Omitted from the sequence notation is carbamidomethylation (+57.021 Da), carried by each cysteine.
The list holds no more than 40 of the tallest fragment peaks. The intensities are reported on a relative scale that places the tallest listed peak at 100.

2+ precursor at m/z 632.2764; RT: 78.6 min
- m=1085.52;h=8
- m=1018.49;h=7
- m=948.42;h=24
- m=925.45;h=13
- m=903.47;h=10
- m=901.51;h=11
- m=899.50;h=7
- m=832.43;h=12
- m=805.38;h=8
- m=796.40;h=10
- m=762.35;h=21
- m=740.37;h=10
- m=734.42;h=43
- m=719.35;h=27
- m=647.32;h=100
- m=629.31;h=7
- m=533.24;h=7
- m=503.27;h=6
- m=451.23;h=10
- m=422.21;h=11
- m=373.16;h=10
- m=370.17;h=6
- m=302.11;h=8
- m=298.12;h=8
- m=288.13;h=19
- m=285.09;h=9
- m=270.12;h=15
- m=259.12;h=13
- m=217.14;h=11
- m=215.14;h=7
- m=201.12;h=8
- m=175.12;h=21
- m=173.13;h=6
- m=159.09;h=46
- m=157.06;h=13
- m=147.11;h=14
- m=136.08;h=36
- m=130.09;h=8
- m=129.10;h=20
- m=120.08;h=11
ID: EWWDPQGSMK, 0.99
Modifications: none; Theoretical neutral mass: 1262.5390 Da; Error: -0.6 ppm; Matched intensity: 48%; Cleavages seen: 5 of 9; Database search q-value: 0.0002; Protein match: Ubiquinone biosynthesis O-methyltransferase, mitochondrial (coq3, A0A1B6FXD2); Residues: 72-81
Identified fragments:
- m=1085.52;h=8 [unassigned]
- m=1018.49;h=7 [unassigned]
- m=948.42;h=24 [y8]
- m=925.45;h=13 [unassigned]
- m=903.47;h=10 [unassigned]
- m=901.51;h=11 [unassigned]
- m=899.50;h=7 [unassigned]
- m=832.43;h=12 [unassigned]
- m=805.38;h=8 [unassigned]
- m=796.40;h=10 [unassigned]
- m=762.35;h=21 [y7]
- m=740.37;h=10 [unassigned]
- m=734.42;h=43 [unassigned]
- m=719.35;h=27 [unassigned]
- m=647.32;h=100 [y6]
- m=629.31;h=7 [y6-H2O]
- m=533.24;h=7 [y5-NH3]
- m=503.27;h=6 [unassigned]
- m=451.23;h=10 [unassigned]
- m=422.21;h=11 [y4]
- m=373.16;h=10 [y7-NH3²⁺]
- m=370.17;h=6 [int PQGS]
- m=302.11;h=8 [int WD]
- m=298.12;h=8 [b2-H2O]
- m=288.13;h=19 [a2]
- m=285.09;h=9 [unassigned]
- m=270.12;h=15 [unassigned]
- m=259.12;h=13 [unassigned]
- m=217.14;h=11 [unassigned]
- m=215.14;h=7 [unassigned]
- m=201.12;h=8 [unassigned]
- m=175.12;h=21 [unassigned]
- m=173.13;h=6 [unassigned]
- m=159.09;h=46 [W immonium]
- m=157.06;h=13 [unassigned]
- m=147.11;h=14 [y1]
- m=136.08;h=36 [unassigned]
- m=130.09;h=8 [y1-NH3]
- m=129.10;h=20 [y1-H2O]
- m=120.08;h=11 [unassigned]

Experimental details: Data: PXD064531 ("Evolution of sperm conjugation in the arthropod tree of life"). Sample conditions: organism: Cuerna striata; material: spermatostyles (pooled from several males); extract: SDS-PAGE gel slice, in-gel tryptic digest; fraction: gel slice 4. The protease used was trypsin. Data acquired on Orbitrap Fusion Lumos.